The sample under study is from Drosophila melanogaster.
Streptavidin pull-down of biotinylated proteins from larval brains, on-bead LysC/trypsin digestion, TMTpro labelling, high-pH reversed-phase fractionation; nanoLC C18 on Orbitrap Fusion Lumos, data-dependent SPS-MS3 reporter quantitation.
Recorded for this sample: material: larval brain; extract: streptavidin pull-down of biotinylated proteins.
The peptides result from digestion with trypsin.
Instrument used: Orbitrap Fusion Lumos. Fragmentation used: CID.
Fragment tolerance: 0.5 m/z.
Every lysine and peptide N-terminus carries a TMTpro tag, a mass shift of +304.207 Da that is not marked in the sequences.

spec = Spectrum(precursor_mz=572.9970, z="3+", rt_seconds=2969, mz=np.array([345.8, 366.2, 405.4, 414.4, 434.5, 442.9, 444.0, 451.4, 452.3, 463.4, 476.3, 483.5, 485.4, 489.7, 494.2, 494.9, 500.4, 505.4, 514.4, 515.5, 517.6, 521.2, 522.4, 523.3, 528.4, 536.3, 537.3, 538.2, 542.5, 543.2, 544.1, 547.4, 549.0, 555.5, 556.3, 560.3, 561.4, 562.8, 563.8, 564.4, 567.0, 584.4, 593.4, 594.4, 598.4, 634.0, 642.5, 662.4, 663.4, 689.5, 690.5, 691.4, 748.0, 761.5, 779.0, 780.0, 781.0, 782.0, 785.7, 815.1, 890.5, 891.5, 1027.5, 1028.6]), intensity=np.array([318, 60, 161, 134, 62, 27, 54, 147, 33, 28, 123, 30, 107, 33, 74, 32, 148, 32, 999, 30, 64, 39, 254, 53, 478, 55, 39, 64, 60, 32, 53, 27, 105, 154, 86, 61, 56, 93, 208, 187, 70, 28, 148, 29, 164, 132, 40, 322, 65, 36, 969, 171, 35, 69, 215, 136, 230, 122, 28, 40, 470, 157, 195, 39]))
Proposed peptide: ELDVEHPAAK - 0.99
Formula: C64[13C]14H127N15[15N]4O23 | Error: -0.7 ppm | Intensity explained: 63% | Cleavages seen: 9 of 9 | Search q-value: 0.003 | Protein: T-complex protein 1 subunit theta (CCT8, Q7K3J0) | Location: 75-84 | Taxon: Drosophila melanogaster | Observed mass: 1715.969 Da | Residues whose order the peaks leave open: none
Identified fragments: {"345.8": "y4²⁺", "414.4": "y5²⁺", "451.4": "y1", "452.3": "y1 isotope", "514.4": "b6²⁺", "522.4": "y2", "523.3": "y2 isotope", "528.4": "y7²⁺", "547.4": "b2", "562.8": "b7²⁺", "593.4": "y3", "594.4": "y3 isotope", "598.4": "b8²⁺", "634.0": "b9²⁺", "642.5": "y9²⁺", "662.4": "b3", "663.4": "b3 isotope", "690.5": "y4", "691.4": "y4 isotope", "761.5": "b4", "890.5": "b5", "891.5": "b5 isotope", "1027.5": "b6", "1028.6": "b6 isotope"}